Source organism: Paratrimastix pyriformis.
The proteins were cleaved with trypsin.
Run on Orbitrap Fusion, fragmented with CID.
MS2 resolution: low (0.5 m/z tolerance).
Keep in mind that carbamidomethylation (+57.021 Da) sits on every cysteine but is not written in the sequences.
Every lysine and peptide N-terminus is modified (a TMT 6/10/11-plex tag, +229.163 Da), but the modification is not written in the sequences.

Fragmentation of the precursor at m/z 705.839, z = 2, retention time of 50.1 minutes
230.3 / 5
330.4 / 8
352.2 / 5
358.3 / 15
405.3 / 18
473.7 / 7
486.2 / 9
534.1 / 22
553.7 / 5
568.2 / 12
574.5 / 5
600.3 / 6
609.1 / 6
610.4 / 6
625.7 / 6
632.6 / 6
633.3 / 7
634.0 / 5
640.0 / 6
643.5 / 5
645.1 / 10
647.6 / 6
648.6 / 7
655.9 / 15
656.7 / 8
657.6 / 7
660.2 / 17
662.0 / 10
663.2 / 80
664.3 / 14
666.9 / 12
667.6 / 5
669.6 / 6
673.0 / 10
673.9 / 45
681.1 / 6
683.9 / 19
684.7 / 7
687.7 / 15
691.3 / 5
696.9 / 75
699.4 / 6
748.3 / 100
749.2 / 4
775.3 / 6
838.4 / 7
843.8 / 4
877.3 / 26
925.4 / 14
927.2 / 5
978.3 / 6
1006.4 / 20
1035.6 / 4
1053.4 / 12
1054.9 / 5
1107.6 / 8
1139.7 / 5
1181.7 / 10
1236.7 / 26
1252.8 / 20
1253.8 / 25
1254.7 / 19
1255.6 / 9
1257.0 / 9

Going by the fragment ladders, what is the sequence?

Precursor record: m/z 705.839 | charge 2+ | neutral mass 1409.663 Da.

y ladder (C-terminus first), start = water + proton (19.018):
y 405.3: +386.3 = residues not identified by this step
y 534.1: +128.8 = E
y 663.2: +129.1 = E
y 925.4: +262.2 = a mass that would fit D + F, or D + M(+15.99), or M + M, or V + Y
y 1053.4: +128.0 = Q
From the last y ion to the intact peptide (MH+): 357.3 = Q with the terminal +229.16

Here is the b series, read from the N-terminus and starting from a proton (1.007):
b1 358.3: +357.3 = Q with the terminal +229.16
b2 486.2: +127.9 = Q
b3 633.3: +147.1 = F
b4 748.3: +115.0 = D
b5 877.3: +129.0 = E
b6 1006.4: +129.1 = E
b7 1107.6: +101.2 = T
b8 1236.7: +129.1 = E
From the last b ion to the whole peptide (MH+, less water): 156.0 = R

The peptide matched here is QQFDEETER; its mass is calculated as 1409.663 Da.

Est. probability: 99%
Fragment matches: b4 (748.3), y5 (663.2), precursor-H2O(2+) (696.9), b8 (1236.7), b5 (877.3), y4 (534.1), b6 (1006.4), y3 (405.3), b1 (358.3), y5 M+1 (664.3), y7 (925.4), y8 (1053.4), b2 (486.2), b7 (1107.6), a1 (330.4), b3 (633.3), b4 M+1 (749.2)